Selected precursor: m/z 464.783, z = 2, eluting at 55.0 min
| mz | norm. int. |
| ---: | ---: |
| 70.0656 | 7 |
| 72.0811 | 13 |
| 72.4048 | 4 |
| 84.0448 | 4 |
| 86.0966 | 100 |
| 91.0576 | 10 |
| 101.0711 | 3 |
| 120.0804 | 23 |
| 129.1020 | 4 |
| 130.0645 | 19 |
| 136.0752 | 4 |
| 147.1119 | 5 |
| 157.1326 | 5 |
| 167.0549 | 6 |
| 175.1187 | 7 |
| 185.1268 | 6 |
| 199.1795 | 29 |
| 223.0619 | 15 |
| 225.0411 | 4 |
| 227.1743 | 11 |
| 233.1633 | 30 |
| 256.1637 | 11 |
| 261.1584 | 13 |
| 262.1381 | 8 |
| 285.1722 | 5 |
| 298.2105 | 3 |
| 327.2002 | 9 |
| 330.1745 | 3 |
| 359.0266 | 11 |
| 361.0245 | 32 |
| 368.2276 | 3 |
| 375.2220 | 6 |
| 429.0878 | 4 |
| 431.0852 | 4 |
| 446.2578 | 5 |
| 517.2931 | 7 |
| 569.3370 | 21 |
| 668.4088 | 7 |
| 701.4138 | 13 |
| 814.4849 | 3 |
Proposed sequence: FIVPSPIR
Confidence: 90%
Alternative assignments: none close
Share of listed intensity explained: 48%; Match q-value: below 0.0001; Organism: Nitrospira moscoviensis; Order not shown by the fragments: F1-I2, P4-I7
Assignments: 175.1187 y1, 569.3370 y5, 285.1722 y5^2, 668.4088 y6, 261.1584 b2, 368.2276 y3-NH3, 233.1633 a2, 70.0656 P immonium, 72.0811 V immonium, 86.0966 L/I immonium, 120.0804 F immonium
Apparently also in the isolation window: ILALAALDK, 2+, precursor 464.30. Ions: 147.1119 y1, 227.1743 b2, 262.1381 y2, 298.2105 b3, 375.2220 y3, 446.2578 y4, 517.2931 y5, 701.4138 y7

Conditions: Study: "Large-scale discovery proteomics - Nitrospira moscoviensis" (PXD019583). Source species: Nitrospira moscoviensis. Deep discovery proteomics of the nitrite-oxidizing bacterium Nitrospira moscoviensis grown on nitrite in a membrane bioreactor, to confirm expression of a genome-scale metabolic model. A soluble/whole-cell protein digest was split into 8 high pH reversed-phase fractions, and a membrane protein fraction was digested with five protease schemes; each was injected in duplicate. Experimental condition: run type: fraction series; strain: M-1; genome: NZ_CP011801.1; material: cells; medium: NOB mineral salts medium with nitrite; setting: membrane bioreactor, steady state; extract: soluble protein fraction, high pH reversed-phase fractionated; fraction: high pH fraction 8. Cleavage enzyme: trypsin. Acquired on Q Exactive.